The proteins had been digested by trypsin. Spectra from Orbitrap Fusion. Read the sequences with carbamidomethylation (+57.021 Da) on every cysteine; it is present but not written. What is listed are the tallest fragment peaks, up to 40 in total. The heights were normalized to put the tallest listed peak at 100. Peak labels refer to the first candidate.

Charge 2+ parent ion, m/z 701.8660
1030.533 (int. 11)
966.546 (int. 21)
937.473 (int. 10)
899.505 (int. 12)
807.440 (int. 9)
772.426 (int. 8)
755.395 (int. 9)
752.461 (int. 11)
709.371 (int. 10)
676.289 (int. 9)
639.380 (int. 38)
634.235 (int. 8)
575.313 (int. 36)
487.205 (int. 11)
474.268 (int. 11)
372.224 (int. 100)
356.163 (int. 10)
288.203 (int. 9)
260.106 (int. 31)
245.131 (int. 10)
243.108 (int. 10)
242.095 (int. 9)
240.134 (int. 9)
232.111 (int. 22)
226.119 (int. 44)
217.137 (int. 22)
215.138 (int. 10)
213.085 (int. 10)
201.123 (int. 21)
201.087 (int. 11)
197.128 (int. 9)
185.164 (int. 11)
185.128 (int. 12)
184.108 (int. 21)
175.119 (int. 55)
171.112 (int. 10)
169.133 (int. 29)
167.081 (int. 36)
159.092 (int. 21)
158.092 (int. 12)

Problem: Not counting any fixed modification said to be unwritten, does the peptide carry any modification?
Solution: Yes, specifically oxidation on M5.

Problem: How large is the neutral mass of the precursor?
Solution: 1401.717 Da. Working: subtract the proton mass 1.00728 from the m/z, then multiply by 2.

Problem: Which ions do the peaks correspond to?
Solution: y3+ 372.22 | y6+ 639.38 | y7+ 752.46 | y8+ 899.51 | y9+ 1030.53 | b2+ 260.11 | y9-CH4SO+ 966.55 | b2-H2O+ 242.10 | b3-NH3+ 356.16 | b4-NH3+ 487.21 | b5-NH3+ 634.24 | a2+ 232.11

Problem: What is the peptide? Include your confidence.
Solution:
  QMIMM[Oxidation]IGPLPQK - firm

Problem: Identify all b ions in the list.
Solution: b2.

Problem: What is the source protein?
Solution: Translation initiation factor IF-3 (infC, Q5LQ58, Ruegeria pomeroyi), residues 171 to 182.